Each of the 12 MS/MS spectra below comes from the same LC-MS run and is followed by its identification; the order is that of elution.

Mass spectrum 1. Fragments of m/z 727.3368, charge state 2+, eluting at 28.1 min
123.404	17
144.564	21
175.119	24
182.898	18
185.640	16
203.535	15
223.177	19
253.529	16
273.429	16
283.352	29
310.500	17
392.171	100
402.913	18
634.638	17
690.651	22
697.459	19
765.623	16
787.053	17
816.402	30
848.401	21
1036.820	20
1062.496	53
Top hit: C(+57.02)TGYRPIVDGC(+57.02)R (probable, 90%)
Explained intensity: 42%
Assignments:
mz,ion
175.12,y1
392.17,y3
816.40,y7
848.40,b7
1062.50,b9

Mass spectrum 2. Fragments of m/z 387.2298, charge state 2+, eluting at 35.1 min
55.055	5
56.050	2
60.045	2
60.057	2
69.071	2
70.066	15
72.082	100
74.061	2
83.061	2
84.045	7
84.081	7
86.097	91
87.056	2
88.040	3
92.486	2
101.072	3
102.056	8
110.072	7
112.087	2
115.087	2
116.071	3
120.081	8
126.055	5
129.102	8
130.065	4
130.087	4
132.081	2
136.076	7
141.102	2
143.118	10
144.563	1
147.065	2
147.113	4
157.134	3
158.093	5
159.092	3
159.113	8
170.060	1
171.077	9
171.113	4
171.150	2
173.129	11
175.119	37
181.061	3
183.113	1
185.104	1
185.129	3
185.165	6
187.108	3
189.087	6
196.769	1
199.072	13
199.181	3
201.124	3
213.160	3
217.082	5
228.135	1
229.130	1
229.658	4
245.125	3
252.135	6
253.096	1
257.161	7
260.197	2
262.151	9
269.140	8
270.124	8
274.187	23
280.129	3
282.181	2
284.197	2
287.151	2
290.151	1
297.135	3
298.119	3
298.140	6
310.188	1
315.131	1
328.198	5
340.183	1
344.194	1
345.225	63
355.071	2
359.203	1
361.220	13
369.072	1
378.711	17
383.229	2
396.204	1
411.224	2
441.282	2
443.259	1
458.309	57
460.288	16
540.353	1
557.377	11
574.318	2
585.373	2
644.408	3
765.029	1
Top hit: ESVLAVR (secure, 99%)
Explained intensity: 66%
Assignments:
mz,ion
60.05,immonium S
72.08,immonium V
84.05,immonium E-H2O
86.10,immonium L/I
102.06,a1
112.09,immonium R-NH3
143.12,int. AV-CO
157.13,int. LA-CO
158.09,y1-NH3
159.11,int. SV-CO
171.11,int. AV
175.12,y1
185.13,int. LA
185.17,int. VL-CO
187.11,int. SV
189.09,a2
199.07,b2-H2O
213.16,int. VL
217.08,b2
229.66,y4(2+)
257.16,y2-NH3
274.19,y2
284.20,int. VLA
298.14,b3-H2O
328.20,y3-NH3
345.23,y3
411.22,b4-H2O
441.28,y4-NH3
458.31,y4
540.35,y5-NH3
557.38,y5
644.41,y6

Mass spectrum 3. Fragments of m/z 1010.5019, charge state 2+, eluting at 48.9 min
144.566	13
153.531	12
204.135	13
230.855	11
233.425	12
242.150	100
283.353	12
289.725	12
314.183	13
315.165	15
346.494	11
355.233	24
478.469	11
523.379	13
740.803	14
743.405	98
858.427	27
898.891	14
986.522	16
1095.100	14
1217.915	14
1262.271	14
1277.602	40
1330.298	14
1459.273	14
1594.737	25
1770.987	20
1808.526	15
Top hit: LQIASDENYKDPSNLQGK (probable, 90%)
Explained intensity: 61%
Taxon: Dicentrarchus labrax
Assignments:
mz,ion
204.14,y2
242.15,b2
314.18,y3-H2O
315.17,y3-NH3
355.23,b3
743.41,y7
858.43,y8
986.52,y9
1277.60,b11
1594.74,y14

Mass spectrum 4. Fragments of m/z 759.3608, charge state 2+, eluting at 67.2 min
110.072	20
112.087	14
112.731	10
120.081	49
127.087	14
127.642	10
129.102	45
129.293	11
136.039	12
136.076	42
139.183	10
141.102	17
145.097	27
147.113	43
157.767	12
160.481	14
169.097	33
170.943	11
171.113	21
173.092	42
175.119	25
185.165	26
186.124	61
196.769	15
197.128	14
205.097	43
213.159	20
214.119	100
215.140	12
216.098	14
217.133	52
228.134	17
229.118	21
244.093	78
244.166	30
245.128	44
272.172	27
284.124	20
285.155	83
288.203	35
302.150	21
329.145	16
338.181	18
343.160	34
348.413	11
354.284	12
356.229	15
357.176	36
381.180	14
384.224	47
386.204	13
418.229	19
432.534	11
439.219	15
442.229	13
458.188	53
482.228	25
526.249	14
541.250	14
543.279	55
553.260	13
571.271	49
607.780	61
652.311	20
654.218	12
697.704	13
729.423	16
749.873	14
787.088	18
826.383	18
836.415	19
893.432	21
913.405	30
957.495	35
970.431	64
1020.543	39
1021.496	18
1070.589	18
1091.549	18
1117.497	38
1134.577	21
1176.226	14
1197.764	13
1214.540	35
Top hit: FGVPFGSSSSETTSK (secure, 99%)
Explained intensity: 21%
Assignments:
mz,ion
120.08,immonium F
129.10,y1-H2O
147.11,y1
205.10,b2
418.23,y4-H2O
607.78,y12(2+)
652.31,y6
826.38,y8
913.41,y9
970.43,y10
1117.50,y11
1214.54,y12

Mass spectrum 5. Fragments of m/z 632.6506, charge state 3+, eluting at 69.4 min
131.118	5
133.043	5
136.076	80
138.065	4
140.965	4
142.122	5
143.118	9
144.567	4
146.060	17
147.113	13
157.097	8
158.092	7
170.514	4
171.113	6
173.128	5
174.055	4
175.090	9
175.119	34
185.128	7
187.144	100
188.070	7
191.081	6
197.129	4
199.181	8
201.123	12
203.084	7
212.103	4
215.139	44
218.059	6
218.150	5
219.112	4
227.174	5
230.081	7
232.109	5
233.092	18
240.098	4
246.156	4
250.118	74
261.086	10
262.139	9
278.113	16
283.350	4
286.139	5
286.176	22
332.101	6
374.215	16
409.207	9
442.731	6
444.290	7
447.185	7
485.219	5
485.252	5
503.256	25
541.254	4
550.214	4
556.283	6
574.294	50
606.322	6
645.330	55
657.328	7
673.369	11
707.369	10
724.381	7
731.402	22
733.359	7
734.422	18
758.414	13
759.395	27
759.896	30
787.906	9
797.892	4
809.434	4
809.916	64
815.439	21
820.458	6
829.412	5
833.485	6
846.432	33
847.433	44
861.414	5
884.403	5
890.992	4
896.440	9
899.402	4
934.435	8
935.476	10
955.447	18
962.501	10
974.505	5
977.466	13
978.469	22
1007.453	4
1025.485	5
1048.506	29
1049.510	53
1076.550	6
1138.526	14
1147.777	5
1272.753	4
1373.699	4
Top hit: NYTGDRLNFGLAAEQAR (secure, 99%)
Explained intensity: 43%
Taxon: Dicentrarchus labrax
Assignments:
mz,ion
136.08,immonium Y
143.12,int. GL-CO
158.09,y1-NH3
171.11,int. GL
175.12,y1
185.13,int. LA
246.16,y2
250.12,a2
261.09,b2-NH3
278.11,b2
374.22,y3
503.26,y4
541.25,b9(2+)
556.28,y5-H2O
574.29,y5
645.33,y6
673.37,y12(2+)
758.41,y7
759.40,y14(2+)
759.90,y14(2+)+i
809.92,y15(2+)
815.44,y8
861.41,b16(2+)
934.44,b8
962.50,y9
1076.55,y10
1138.53,b10

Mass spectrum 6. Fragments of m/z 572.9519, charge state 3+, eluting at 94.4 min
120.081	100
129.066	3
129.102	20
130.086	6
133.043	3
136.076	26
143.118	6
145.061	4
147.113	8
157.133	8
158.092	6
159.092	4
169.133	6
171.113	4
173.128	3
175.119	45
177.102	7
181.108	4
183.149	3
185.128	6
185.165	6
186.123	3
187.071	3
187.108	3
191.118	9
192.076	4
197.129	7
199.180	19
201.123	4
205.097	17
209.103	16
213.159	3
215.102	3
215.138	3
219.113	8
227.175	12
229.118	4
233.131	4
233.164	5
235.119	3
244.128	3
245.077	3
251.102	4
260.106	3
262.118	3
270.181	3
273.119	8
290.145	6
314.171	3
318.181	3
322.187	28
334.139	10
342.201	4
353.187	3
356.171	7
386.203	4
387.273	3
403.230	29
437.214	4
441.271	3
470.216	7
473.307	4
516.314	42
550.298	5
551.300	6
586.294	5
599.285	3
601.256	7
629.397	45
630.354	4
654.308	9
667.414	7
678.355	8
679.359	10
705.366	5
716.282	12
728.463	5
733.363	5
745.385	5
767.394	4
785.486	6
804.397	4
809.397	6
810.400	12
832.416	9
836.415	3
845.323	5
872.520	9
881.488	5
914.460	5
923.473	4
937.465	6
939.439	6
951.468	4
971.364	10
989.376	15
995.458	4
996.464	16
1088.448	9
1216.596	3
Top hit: AHFNMDESGVLLLDR (secure, 99%)
Explained intensity: 53%
Assignments:
mz,ion
120.08,immonium F
145.06,int. SG
158.09,y1-NH3
175.12,y1
181.11,a2
185.17,int. VL-CO
199.18,int. LL-CO
201.12,int. LD-CO
209.10,b2
213.16,int. VL
227.18,int. LL
229.12,int. LD
244.13,int. SGV
245.08,int. DE
262.12,int. FN
270.18,int. GVL
273.12,y2-NH3
290.15,y2
342.20,int. LLD
356.17,b3
386.20,y3-NH3
403.23,y3
470.22,b4
516.31,y4
601.26,b5
629.40,y5
716.28,b6
728.46,y6
785.49,y7
845.32,b7
872.52,y8
971.36,b9-H2O
989.38,b9
1088.45,b10
Probably mixed in: FGEMQLDFR/2 at m/z 571.77, with b2 205.10, y2 322.19, b3 334.14, y3 437.21, y4 550.30, y5 678.36, y6 809.40, y8 995.46

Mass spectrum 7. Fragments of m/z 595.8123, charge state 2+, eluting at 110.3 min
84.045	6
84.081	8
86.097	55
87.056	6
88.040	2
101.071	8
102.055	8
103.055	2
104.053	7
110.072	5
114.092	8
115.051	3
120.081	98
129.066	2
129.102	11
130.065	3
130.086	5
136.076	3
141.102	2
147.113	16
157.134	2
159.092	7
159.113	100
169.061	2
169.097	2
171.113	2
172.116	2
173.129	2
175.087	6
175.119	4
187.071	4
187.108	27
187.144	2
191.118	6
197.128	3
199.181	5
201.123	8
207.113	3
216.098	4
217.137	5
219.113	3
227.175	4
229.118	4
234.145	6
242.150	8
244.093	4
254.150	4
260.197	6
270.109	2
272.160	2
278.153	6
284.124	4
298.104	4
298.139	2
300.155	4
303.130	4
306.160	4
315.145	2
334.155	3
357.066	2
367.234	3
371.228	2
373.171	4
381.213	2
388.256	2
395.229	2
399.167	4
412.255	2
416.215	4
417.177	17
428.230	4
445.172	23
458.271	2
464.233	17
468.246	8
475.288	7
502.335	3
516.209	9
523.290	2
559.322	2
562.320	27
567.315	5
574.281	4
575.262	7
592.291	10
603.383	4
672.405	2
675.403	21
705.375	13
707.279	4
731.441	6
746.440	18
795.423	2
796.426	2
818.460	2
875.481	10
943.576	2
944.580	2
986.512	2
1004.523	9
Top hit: SVEGIIQWMK (probable, 90%)
Explained intensity: 46%
Taxon: Dicentrarchus labrax
Assignments:
mz,ion
84.05,immonium E-H2O
84.08,immonium K-NH3
86.10,immonium L/I
101.07,immonium Q
102.06,immonium E
104.05,immonium M
129.10,y1-H2O
130.09,y1-NH3
147.11,y1
159.09,immonium W
159.11,a2
169.10,b2-H2O
187.11,b2
278.15,y2
298.14,b3-H2O
300.16,int. EGI
373.17,b4
412.26,int. GIIQ
428.23,int. IQW
464.23,y3
468.25,b5-H2O
574.28,y4-H2O
575.26,y4-NH3
592.29,y4
705.38,y5
818.46,y6
875.48,y7
986.51,y8-H2O
1004.52,y8

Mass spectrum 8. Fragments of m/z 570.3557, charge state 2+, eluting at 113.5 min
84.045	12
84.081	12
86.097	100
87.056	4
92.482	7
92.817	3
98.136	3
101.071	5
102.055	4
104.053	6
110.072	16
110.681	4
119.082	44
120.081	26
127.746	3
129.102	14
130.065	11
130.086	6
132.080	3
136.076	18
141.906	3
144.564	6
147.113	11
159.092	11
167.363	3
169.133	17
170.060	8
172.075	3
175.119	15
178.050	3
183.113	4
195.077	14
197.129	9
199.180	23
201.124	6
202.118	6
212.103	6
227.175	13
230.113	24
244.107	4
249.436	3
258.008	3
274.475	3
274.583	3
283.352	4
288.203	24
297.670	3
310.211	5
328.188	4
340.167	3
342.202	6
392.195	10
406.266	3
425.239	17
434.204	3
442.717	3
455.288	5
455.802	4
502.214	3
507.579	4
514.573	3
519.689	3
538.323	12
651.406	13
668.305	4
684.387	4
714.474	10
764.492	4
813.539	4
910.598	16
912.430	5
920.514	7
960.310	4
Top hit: TQPVLDILLK (probable, 90%)
Explained intensity: 42%
Taxon: Dicentrarchus labrax
Assignments:
mz,ion
84.05,immonium Q-NH3
84.08,immonium K-NH3
86.10,immonium L/I
101.07,immonium Q
129.10,y1-H2O
130.09,y1-NH3
147.11,y1
202.12,a2
212.10,b2-H2O
230.11,b2
310.21,int. PVL
328.19,int. VLD
342.20,int. LDI
425.24,int. PVLD
455.29,int. LDIL
455.80,y8(2+)
538.32,int. PVLDI
651.41,int. PVLDIL
714.47,y6
813.54,y7
910.60,y8

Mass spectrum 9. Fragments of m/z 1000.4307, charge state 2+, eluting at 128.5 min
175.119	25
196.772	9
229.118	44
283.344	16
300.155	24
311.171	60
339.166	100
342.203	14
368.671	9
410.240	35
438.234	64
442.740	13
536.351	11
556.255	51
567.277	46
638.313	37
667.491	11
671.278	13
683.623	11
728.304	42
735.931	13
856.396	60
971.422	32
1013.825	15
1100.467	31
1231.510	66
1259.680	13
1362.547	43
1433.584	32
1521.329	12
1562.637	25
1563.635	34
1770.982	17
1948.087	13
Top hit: (-17.03)-QNIVEAMMEDKGDSMYR (secure, 99%)
Explained intensity: 84%
Assignments:
mz,ion
175.12,y1
229.12,int. VE
300.16,int. VEA
311.17,a3
339.17,b3
342.20,int. IVE
410.24,a4
438.23,b4
556.26,y4
567.28,b5
638.31,b6
671.28,y5
728.30,y6
856.40,y7
971.42,y8
1100.47,y9
1231.51,y10
1362.55,y11
1433.58,y12
1562.64,y13
1563.64,y13+i

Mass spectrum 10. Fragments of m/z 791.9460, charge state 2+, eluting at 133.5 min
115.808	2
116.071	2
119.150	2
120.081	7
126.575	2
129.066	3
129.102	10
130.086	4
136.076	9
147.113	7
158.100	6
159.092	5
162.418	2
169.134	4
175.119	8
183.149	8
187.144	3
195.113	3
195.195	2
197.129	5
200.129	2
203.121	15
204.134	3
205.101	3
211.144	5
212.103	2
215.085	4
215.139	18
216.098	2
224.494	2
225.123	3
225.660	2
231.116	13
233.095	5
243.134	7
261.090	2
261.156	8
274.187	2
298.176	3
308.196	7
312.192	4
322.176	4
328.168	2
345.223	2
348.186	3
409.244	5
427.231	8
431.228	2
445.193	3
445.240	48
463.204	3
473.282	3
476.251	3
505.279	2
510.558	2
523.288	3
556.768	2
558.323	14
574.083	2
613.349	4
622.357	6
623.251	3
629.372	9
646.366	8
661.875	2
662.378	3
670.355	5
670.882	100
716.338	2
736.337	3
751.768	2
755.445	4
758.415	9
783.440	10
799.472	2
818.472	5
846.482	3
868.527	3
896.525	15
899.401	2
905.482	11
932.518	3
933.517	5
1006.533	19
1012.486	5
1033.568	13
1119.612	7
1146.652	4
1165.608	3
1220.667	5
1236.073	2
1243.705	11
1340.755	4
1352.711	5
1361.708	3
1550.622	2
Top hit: ELPPLTNFILPSGGK (secure, 99%)
Explained intensity: 56%
Taxon: Dicentrarchus labrax
Assignments:
mz,ion
120.08,immonium F
129.10,y1-H2O
130.09,y1-NH3
147.11,y1
183.15,int. LP-CO
195.11,int. PP
204.13,y2
211.14,int. LP
215.14,a2
216.10,int. TN
225.12,b2-H2O
243.13,b2
261.16,y3
298.18,int. LPS
308.20,int. LPP
312.19,a3
322.18,b3-H2O
348.19,y4
409.24,int. PPLT
427.23,y5-H2O
445.24,y5
476.25,int. LTNF
523.29,int. PPLTN
558.32,y6
613.35,y12-H2O(2+)
622.36,y12(2+)
661.88,y13-H2O(2+)
662.38,y13-H2O(2+)+i
670.36,int. PPLTNF
670.88,y13(2+)
818.47,y8
932.52,y9
1033.57,y10
1146.65,y11
1243.71,y12
1340.76,y13

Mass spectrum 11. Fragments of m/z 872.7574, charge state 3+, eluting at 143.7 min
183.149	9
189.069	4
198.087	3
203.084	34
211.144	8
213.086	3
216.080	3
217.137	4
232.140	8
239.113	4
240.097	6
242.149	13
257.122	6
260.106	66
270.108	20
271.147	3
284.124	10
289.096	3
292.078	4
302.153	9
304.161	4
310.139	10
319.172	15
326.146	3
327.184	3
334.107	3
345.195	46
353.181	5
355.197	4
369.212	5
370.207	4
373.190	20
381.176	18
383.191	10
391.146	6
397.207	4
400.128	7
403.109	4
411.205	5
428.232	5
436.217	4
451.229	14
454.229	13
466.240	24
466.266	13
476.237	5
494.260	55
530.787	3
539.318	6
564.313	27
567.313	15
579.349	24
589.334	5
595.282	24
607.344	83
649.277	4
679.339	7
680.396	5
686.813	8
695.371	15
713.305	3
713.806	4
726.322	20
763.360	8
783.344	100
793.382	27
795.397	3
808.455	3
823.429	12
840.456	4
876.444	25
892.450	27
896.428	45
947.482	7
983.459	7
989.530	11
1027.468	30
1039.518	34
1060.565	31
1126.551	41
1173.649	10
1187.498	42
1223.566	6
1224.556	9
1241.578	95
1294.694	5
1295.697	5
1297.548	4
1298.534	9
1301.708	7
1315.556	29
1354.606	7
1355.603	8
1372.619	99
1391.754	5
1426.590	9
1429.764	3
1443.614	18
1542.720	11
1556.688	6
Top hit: LPPDAIPGDLALQQC(+57.02)MLGMEFSGR (secure, 99%)
Explained intensity: 52%
Assignments:
mz,ion
183.15,a2
189.07,int. GM
211.14,b2
213.09,int. PD
232.14,y2
242.15,int. LQ
257.12,int. QQ
270.11,int. PGD
284.12,int. PDA
289.10,int. QC(+57.02)
292.08,int. C(+57.02)M
302.15,int. MLG
310.14,int. PPD
319.17,y3
370.21,int. LQQ
381.18,int. PPDA
383.19,int. IPGD
397.21,int. PDAI
454.23,int. PGDLA
466.24,y4
466.27,a5
494.26,b5
567.31,int. PGDLAL
579.35,a6
589.33,b6-H2O
595.28,y5
607.34,b6
649.28,y11-H2O(2+)
713.31,y12-H2O(2+)
713.81,y12-H2O(2+)+i
726.32,y6
783.34,y7
876.44,b9
896.43,y8
989.53,b10
1027.47,y9
1060.57,b11
1173.65,b12
1187.50,y10
1297.55,y11-H2O
1298.53,y11-NH3
1301.71,b13
1315.56,y11
1426.59,y12-NH3
1429.76,b14
1443.61,y12
1556.69,y13

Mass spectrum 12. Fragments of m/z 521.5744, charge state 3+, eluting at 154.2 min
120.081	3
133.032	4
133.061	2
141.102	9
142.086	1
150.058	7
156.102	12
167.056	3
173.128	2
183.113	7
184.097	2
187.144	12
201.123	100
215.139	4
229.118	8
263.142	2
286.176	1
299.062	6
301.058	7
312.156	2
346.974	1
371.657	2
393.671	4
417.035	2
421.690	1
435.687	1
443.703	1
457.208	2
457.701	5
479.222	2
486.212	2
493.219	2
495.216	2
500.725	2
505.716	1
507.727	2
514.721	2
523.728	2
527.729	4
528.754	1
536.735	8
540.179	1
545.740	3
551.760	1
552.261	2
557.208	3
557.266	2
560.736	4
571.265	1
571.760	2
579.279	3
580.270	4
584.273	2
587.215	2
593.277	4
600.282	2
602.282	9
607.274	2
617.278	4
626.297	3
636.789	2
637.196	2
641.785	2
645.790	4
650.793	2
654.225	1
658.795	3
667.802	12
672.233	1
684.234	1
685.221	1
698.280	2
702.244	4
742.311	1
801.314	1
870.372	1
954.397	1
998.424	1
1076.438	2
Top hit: EVTLMMMC(+57.02)YGVTK (probable, 90%)
Explained intensity: 45%
Taxon: Dicentrarchus labrax
Assignments:
mz,ion
187.14,int. TL-CO
201.12,a2
215.14,int. TL
229.12,b2
312.16,b3-H2O
486.21,y8-H2O(2+)
495.22,y8(2+)
560.74,y9(2+)
617.28,y10(2+)
658.80,y11-H2O(2+)
667.80,y11(2+)

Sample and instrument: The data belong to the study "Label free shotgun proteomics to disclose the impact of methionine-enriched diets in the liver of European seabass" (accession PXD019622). Sample from Dicentrarchus labrax. Conditions of this sample: material: liver; time: 85 days of feeding. Protease used: trypsin. Acquisition instrument: Q Exactive.